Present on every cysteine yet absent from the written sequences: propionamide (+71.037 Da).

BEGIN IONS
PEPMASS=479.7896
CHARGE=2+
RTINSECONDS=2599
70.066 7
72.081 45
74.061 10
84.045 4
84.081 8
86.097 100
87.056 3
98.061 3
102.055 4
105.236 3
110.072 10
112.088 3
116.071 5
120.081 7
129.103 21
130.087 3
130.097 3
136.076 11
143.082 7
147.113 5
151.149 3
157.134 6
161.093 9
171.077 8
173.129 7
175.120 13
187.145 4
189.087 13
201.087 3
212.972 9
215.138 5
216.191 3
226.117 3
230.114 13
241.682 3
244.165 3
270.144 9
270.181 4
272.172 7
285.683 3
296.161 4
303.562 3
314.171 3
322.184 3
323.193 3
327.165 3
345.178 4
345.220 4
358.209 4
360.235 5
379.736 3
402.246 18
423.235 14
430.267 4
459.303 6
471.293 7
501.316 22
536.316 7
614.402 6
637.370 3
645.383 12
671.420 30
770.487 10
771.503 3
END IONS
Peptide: STVGIVGLGR
Probability correct: 99%
Formula: C41H75N13O13; Monoisotopic mass: 957.5607 Da; Explained intensity: 55%; Protein: Glyoxylate reductase/hydroxypyruvate reductase (GRHPR, F1MB84); Residues: 154-163; Protein's organism: Bos taurus; Observed mass: 957.565 Da
Assignments:
ion	m/z
immonium V	72.081
immonium T	74.061
immonium L/I	86.097
immonium R-17	112.088
a2	161.093
b2-18	171.077
y1	175.120
b2	189.087
b3-18	270.144
internal VGI	270.181
b4-18	327.165
b4	345.178
y3	345.220
y4	402.246
y5	501.316
y6	614.402
y7	671.420
y8	770.487

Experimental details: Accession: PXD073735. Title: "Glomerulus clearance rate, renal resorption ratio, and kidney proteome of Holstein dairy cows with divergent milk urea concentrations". The origin of the sample is Bos taurus. Sample details: strain: German Holstein; material: kidney cortex and medulla; medium: total mixed ration, 15% crude protein. Protein digestion was performed with trypsin. The measurements were made on Q Exactive HF.